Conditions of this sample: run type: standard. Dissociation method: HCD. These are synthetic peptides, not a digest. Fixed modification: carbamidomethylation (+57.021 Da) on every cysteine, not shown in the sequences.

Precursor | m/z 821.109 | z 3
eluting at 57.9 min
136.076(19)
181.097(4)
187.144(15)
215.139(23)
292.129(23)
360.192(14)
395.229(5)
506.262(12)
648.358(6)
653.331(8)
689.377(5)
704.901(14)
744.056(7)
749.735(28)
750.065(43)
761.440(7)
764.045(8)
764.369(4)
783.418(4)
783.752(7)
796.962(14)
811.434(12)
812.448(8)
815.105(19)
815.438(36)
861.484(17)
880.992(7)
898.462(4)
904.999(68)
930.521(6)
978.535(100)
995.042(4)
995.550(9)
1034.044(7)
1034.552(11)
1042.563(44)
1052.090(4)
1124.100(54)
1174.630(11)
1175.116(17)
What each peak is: {"811.434": "y7", "898.462": "y8", "648.358": "y11++", "704.901": "y12++", "761.440": "y13++", "796.962": "y14++", "861.484": "y15++", "904.999": "y16++", "978.535": "y17++", "1042.563": "y18++", "1124.100": "y19++", "749.735": "y19+++", "1174.630": "y20++", "783.418": "y20+++", "215.139": "b2", "506.262": "b4", "653.331": "b5", "1034.044": "y18-NH3++", "360.192": "b3-H2O", "187.144": "a2", "815.105": "parent-H2O+++", "815.438": "parent-NH3+++", "292.129": "YQ internal", "136.076": "immonium Y", "750.065": "y19+++ isotope", "783.752": "y20+++ isotope", "1034.552": "y18-NH3++ isotope"}
Hits:
1) LTYQFSEAILQRLSPSYFLGK	99%
Elemental formula: C116H177N27O32
Calculated monoisotopic mass: 2460.3053 Da